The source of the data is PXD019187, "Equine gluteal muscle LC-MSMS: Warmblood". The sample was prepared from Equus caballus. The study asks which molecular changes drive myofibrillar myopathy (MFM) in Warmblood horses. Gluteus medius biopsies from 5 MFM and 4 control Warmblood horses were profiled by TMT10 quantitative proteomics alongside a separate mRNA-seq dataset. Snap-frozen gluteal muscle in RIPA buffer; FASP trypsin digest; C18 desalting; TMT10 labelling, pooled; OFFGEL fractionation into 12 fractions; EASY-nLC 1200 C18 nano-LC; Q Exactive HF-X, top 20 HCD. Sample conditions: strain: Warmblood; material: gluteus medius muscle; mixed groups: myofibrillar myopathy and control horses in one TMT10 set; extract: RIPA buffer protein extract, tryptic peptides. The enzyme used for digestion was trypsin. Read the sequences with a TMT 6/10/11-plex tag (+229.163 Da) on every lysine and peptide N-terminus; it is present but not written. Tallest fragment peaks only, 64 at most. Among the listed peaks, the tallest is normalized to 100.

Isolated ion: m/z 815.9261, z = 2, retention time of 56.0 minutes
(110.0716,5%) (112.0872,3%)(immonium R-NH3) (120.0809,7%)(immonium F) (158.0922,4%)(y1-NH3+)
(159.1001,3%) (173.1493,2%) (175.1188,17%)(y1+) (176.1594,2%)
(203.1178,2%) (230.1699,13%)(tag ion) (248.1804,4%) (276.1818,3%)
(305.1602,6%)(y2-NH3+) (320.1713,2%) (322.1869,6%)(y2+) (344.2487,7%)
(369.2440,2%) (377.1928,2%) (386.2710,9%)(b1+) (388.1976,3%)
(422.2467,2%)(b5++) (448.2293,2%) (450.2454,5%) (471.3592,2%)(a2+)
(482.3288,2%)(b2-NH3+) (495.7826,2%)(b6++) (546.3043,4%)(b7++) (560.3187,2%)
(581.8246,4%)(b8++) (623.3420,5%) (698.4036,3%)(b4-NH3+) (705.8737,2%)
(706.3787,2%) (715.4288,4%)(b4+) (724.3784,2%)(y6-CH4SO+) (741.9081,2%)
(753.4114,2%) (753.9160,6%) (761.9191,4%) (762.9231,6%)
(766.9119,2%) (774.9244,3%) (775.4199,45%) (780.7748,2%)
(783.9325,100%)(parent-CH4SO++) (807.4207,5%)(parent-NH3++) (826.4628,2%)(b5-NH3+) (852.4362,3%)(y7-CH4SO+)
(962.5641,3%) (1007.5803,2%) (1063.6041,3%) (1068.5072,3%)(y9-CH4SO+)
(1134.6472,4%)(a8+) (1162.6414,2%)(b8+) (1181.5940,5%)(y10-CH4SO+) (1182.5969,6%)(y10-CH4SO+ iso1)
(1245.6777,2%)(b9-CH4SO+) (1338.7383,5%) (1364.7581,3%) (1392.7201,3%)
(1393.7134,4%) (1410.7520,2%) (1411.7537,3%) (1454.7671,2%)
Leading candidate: RISEQFTAM(+15.99)FR
Confidence: firm
Alternative assignments: none in contention
Molecular formula: C69[13C]4H116N19[15N]O20S; Precursor mass error: -7.6 ppm; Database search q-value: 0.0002; Precursor neutral mass: 1629.838 Da